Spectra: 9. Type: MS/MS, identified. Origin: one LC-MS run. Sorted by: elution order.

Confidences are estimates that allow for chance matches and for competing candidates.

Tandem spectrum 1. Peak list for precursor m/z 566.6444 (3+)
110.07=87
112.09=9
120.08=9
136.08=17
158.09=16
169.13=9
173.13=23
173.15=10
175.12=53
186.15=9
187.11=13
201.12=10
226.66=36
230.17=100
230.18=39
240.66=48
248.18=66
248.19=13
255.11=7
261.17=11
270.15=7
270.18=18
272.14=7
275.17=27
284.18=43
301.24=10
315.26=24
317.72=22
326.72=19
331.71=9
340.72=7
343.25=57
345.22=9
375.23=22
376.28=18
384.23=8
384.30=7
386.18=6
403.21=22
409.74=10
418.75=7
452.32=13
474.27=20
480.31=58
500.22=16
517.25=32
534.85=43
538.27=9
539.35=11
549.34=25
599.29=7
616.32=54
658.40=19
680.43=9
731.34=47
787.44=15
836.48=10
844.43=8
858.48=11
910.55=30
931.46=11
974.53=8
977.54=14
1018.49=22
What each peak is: 110.07: H immonium | 112.09: R-NH3 immonium | 158.09: y1-NH3 | 173.13: internal-SI-CO | 175.12: y1 | 201.12: internal-SI | 230.17: cleaved tag | 240.66: b2^2 | 272.14: y2-NH3 | 275.17: b3-H2O^2 | 284.18: b3^2 | 315.26: a1 | 331.71: b4-H2O^2 | 340.72: b4^2 | 343.25: b1 | 375.23: b5-H2O^2 | 384.23: b5^2 | 386.18: y4-NH3 | 403.21: y4 | 418.75: b6-H2O^2 | 452.32: a2 | 480.31: b2 | 500.22: y5-NH3 | 517.25: y5 | 539.35: a3 | 549.34: b3-H2O | 599.29: y6-NH3 | 616.32: y6 | 680.43: b4 | 731.34: y7 | 836.48: b6-H2O | 844.43: y8 | 931.46: y9 | 1018.49: y10
Assignment: [TMT6plex]-LHSISSIDVNGGNR
Confidence: 99%
Chemical formula: C68[13C]4H121N22[15N]O24
Bond coverage: 11 of 13
Source protein: Low-density lipoprotein receptor (LDLR, P01130)
Protein's organism: Homo sapiens
Measured neutral mass: 1696.911 Da
Residues whose order the peaks leave open: G11-N13

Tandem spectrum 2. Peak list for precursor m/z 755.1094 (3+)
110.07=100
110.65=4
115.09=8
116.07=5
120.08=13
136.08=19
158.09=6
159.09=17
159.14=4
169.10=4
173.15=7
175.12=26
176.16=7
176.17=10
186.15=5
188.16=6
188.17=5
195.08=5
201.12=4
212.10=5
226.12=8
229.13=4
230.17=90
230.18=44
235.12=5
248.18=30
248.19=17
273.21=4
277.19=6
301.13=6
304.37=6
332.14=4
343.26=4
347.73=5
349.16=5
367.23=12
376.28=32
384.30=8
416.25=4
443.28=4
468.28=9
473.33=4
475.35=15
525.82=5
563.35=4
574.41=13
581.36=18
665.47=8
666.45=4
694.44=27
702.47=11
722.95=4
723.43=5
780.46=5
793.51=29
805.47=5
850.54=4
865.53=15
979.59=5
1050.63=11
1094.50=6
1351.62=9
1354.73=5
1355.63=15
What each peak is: 110.07: H immonium | 136.08: Y immonium | 159.09: W immonium | 169.10: internal-AP | 212.10: internal-PN | 230.17: cleaved tag | 301.13: internal-HY | 347.73: b4^2 | 349.16: internal-PNH | 367.23: b1 | 376.28: y1 | 468.28: b2 | 475.35: y2 | 525.82: b7^2 | 563.35: b3-H2O | 574.41: y3 | 581.36: b3 | 666.45: a4 | 694.44: b4 | 702.47: y4 | 793.51: b5 | 865.53: y5 | 979.59: b6 | 1050.63: b7
Assignment: [TMT6plex]-HTLLVWAPNHYQVVK[TMT6plex]
Confidence: 99%
Chemical formula: C102[13C]8H169N25[15N]2O24
Bond coverage: 12 of 14
Source protein: Solute carrier family 15 member 1 (SLC15A1, P46059)
Protein's organism: Homo sapiens
Measured neutral mass: 2262.306 Da
Residues whose order the peaks leave open: P8-H10

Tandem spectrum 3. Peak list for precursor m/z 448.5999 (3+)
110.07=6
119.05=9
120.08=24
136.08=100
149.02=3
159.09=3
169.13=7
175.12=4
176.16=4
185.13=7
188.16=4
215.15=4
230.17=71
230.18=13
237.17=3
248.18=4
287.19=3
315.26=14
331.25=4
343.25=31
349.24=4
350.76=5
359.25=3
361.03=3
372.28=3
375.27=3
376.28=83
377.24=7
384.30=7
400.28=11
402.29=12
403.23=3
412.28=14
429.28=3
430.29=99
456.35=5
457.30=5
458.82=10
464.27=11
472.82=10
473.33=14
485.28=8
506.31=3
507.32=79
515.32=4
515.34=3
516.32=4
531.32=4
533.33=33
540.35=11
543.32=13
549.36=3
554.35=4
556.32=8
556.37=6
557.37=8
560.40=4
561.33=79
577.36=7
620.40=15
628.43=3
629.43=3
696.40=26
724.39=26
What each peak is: 136.08: Y immonium | 230.17: cleaved tag | 315.26: a1 | 343.25: b1 | 359.25: y1-NH3 | 376.28: y1 | 402.29: a2 | 412.28: b2-H2O | 430.29: b2 | 507.32: y2 | 533.33: a3 | 543.32: b3-H2O | 561.33: b3 | 620.40: y3 | 696.40: a4 | 724.39: b4
Assignment: [TMT6plex]-LSMYLMK[TMT6plex]
Confidence: 99%
Chemical formula: C56[13C]8H108N10[15N]2O14S2
Bond coverage: 6 of 6
Source protein: Sulfide:quinone oxidoreductase, mitochondrial (SQOR, Q9Y6N5)
Protein's organism: Homo sapiens
Measured neutral mass: 1342.778 Da
Residues whose order the peaks leave open: none

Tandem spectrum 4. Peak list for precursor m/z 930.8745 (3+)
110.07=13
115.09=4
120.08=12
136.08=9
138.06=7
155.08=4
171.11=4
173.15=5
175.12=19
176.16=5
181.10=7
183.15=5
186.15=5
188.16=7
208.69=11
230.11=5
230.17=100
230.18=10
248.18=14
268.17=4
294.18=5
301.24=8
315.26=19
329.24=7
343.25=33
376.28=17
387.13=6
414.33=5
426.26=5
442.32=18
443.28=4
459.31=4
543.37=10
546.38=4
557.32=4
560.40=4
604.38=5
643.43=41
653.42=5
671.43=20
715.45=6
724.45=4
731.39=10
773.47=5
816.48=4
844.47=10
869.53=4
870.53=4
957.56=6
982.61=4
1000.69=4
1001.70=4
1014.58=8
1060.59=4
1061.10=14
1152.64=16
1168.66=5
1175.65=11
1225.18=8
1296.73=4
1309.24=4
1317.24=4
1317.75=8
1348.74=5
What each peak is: 175.12: y1 | 230.11: internal-TAG | 230.17: cleaved tag | 268.17: internal-PLG | 315.26: a1 | 343.25: b1 | 414.33: a2 | 442.32: b2 | 543.37: b3 | 643.43: a4 | 653.42: b4-H2O | 671.43: b4 | 869.53: b6 | 870.53: b6 13C | 982.61: b7 | 1060.59: y22^2 | 1152.64: y12 | 1348.74: y14-NH3
Assignment: [TMT6plex]-LVTQPTLLSATAGRPSGSTPLGPLAR
Confidence: 90%
Chemical formula: C120[13C]4H213N34[15N]O37
Bond coverage: 8 of 25
Source protein: AT-rich interactive domain-containing protein 3B (ARID3B, Q8IVW6)
Protein's organism: Homo sapiens
Measured neutral mass: 2789.602 Da
Residues whose order the peaks leave open: P5-T6, L8-R14, P15-A25

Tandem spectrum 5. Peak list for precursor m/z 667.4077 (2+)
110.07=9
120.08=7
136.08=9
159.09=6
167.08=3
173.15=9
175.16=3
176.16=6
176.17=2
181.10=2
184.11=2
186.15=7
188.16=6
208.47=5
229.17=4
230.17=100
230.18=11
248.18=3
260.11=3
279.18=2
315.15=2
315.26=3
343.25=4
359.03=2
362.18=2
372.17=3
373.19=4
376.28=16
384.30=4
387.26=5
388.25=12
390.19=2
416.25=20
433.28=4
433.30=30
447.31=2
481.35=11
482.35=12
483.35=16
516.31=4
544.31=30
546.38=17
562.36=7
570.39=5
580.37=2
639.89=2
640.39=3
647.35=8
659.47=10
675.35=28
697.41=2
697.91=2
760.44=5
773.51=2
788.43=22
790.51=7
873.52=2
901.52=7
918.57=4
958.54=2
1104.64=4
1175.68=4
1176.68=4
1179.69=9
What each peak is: 159.09: W immonium | 230.17: cleaved tag | 260.11: internal-QM | 373.19: internal-QML | 376.28: y1 | 388.25: a1 | 416.25: b1 | 433.30: y2 | 516.31: a2 | 544.31: b2 | 546.38: y3 | 647.35: a3 | 659.47: y4 | 675.35: b3 | 760.44: a4 | 788.43: b4 | 790.51: y5 | 873.52: a5 | 901.52: b5 | 918.57: y6 | 958.54: b6
Assignment: [TMT6plex]-WQMLIGK[TMT6plex]
Confidence: 99%
Chemical formula: C57[13C]8H106N12[15N]2O13S
Bond coverage: 6 of 6
Source protein: Zinc finger CCCH-type antiviral protein 1 (ZC3HAV1, Q7Z2W4)
Protein's organism: Homo sapiens
Measured neutral mass: 1332.801 Da
Residues whose order the peaks leave open: none

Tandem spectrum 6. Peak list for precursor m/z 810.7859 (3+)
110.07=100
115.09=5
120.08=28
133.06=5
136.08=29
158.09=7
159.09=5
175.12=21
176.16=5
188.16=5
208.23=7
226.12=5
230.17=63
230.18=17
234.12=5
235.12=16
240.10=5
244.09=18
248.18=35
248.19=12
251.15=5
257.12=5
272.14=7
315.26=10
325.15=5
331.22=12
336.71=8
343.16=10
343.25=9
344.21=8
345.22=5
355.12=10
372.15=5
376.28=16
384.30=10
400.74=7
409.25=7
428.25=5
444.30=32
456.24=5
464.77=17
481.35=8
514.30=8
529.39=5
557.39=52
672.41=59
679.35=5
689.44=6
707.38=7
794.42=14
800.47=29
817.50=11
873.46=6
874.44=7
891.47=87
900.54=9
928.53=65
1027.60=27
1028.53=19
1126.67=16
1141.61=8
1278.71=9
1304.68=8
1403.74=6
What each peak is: 110.07: H immonium | 120.08: F immonium | 136.08: Y immonium | 158.09: y1-NH3 | 175.12: y1 | 230.17: cleaved tag | 235.12: internal-HP | 244.09: internal-DQ | 251.15: internal-IH | 257.12: internal-QQ | 272.14: y2-NH3 | 331.22: b1 | 343.16: internal-PSSA | 372.15: internal-DQQ | 444.30: b2 | 456.24: internal-PSSAL | 529.39: a3 | 557.39: b3 | 672.41: b4 | 707.38: y6 | 794.42: y7 | 800.47: b5 | 873.46: y8-H2O | 874.44: y8-NH3 | 891.47: y8 | 900.54: a6 | 928.53: b6 | 1027.60: b7 | 1028.53: y9 | 1126.67: b8 | 1141.61: y10 | 1304.68: y11 | 1403.74: y12
Assignment: [TMT6plex]-TLIDQQVVYIHPSSALFNR
Confidence: 99%
Chemical formula: C108[13C]4H177N28[15N]O31
Bond coverage: 14 of 18
Source protein: ATP-dependent RNA helicase DHX8 (DHX8, Q14562)
Protein's organism: Homo sapiens
Measured neutral mass: 2429.336 Da
Residues whose order the peaks leave open: S14-N18

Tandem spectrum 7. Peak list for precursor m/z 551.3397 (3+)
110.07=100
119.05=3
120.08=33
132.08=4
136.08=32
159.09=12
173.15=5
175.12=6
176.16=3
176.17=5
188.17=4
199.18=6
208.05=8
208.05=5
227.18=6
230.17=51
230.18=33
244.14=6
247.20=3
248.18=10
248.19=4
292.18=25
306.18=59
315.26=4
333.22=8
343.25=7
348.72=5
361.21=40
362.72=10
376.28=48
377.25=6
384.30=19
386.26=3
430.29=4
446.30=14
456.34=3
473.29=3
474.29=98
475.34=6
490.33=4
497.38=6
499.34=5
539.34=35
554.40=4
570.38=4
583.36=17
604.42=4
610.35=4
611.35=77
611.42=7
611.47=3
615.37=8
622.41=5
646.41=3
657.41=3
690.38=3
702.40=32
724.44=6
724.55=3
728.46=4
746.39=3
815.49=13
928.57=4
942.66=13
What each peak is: 110.07: H immonium | 136.08: Y immonium | 199.18: internal-IL-CO | 227.18: internal-IL | 230.17: cleaved tag | 306.18: b3^2 | 333.22: a1 | 361.21: b1 | 362.72: b4^2 | 376.28: y1 | 446.30: a2 | 474.29: b2 | 539.34: y2 | 583.36: a3 | 611.35: b3 | 702.40: y3 | 724.44: b4 | 815.49: y4 | 928.57: y5
Assignment: [TMT6plex]-MIHILLYYK[TMT6plex]
Confidence: 99%
Chemical formula: C75[13C]8H132N14[15N]2O16S
Bond coverage: 8 of 8
Source protein: 26S proteasome non-ATPase regulatory subunit 10 (PSMD10, O75832)
Protein's organism: Homo sapiens
Measured neutral mass: 1650.997 Da
Residues whose order the peaks leave open: none

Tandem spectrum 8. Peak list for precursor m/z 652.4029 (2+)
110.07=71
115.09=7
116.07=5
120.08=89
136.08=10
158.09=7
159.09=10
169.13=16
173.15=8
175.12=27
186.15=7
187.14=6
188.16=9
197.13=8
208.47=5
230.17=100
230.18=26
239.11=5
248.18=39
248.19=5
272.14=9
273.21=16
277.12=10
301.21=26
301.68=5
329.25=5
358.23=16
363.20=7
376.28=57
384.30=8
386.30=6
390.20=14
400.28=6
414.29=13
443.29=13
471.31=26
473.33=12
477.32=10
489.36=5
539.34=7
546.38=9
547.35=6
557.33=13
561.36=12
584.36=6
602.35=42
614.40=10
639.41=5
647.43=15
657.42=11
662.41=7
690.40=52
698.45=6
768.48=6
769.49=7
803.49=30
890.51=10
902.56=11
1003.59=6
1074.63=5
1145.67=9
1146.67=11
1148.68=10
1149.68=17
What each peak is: 120.08: F immonium | 158.09: y1-NH3 | 175.12: y1 | 230.17: cleaved tag | 272.14: y2-NH3 | 273.21: a1 | 301.21: b1 | 386.30: a2 | 390.20: internal-IFE | 414.29: b2 | 561.36: b3 | 614.40: y5 | 662.41: a4 | 690.40: b4 | 803.49: b5 | 890.51: y7 | 902.56: b6 | 1003.59: y8
Assignment: [TMT6plex]-AIFEIVLNR
Confidence: 99%
Chemical formula: C58[13C]4H103N14[15N]O15
Bond coverage: 7 of 8
Source protein: U5 small nuclear ribonucleoprotein 200 kDa helicase (SNRNP200, O75643)
Protein's organism: Homo sapiens
Measured neutral mass: 1302.791 Da
Residues whose order the peaks leave open: L7-N8

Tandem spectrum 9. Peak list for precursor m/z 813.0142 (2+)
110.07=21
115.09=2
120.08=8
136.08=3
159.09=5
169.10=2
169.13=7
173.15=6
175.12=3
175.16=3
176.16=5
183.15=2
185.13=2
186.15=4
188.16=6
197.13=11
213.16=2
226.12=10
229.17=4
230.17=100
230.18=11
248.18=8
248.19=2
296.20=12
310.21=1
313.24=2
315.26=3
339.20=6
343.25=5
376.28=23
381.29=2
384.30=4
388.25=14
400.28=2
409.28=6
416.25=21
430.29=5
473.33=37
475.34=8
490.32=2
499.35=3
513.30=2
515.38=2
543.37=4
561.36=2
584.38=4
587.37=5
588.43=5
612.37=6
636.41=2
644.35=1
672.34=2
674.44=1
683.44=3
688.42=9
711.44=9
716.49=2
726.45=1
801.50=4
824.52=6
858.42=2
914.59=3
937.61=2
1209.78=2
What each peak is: 159.09: W immonium | 230.17: cleaved tag | 296.20: internal-PVV | 376.28: y1 | 388.25: a1 | 409.28: internal-PVVL | 416.25: b1 | 473.33: y2 | 513.30: b2 | 584.38: a3 | 587.37: y3 | 612.37: b3 | 683.44: a4 | 688.42: y4 | 711.44: b4 | 801.50: y5 | 824.52: b5 | 914.59: y6 | 937.61: b6 | 1209.78: y9
Assignment: [TMT6plex]-WPVVLITNPK[TMT6plex]
Confidence: 99%
Chemical formula: C73[13C]8H131N15[15N]2O17
Bond coverage: 9 of 9
Source protein: Transmembrane protein 62 (TMEM62, Q0P6H9)
Protein's organism: Homo sapiens
Measured neutral mass: 1624.014 Da
Residues whose order the peaks leave open: none

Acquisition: Sample species: Homo sapiens. Recorded for this sample: run type: fraction series; material: cells; fraction: 8. For digestion, trypsin was used. Spectra from Q Exactive HF, fragmentation method HCD.